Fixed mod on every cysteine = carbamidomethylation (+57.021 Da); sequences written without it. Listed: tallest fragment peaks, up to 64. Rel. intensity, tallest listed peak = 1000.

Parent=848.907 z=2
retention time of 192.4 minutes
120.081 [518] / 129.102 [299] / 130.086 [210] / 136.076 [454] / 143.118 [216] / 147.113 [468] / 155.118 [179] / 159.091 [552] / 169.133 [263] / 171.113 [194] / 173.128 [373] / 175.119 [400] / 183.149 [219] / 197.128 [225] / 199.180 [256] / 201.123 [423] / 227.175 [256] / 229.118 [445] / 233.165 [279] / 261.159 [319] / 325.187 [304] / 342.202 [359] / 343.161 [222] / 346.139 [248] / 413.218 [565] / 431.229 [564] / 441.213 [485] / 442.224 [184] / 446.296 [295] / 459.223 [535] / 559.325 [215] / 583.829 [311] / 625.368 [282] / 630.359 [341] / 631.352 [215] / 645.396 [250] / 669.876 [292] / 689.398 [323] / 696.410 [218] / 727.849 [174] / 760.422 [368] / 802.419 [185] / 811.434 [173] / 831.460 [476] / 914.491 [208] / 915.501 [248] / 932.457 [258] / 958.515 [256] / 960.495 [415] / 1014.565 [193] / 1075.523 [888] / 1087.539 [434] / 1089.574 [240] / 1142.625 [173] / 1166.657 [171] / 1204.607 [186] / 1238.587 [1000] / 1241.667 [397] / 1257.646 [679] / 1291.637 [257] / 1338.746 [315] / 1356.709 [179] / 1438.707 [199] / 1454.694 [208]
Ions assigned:
imm(F): 120.081
y1-H2O: 129.102
y1-NH3: 130.086
imm(Y): 136.076
y1: 147.113
b3: 346.139
a4: 431.229
b4-H2O: 441.213
y4: 446.296
b4: 459.223
y6: 645.396
y7: 760.422
y8: 831.460
y9: 960.495
y10: 1075.523
y11: 1238.587
y13: 1438.707
Plausible peptides: {"[Gln->pyro-Glu]-QFSIYDEADAQSLVK": "high"}
Modifications: cyclisation to pyroglutamate on the N-terminus; Cleavages seen: 10 of 14; Precursor neutral mass: 1695.799 Da; Stretches of unproven order: Q1-F2, A10-Q11, S12-V14

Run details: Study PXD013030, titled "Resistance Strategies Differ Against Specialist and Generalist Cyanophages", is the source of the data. Sample details: organism: Synechococcus; treatment: uninfected. Digestion protease: trypsin. Tandem mass spectra were obtained on Q Exactive by means of HCD fragmentation.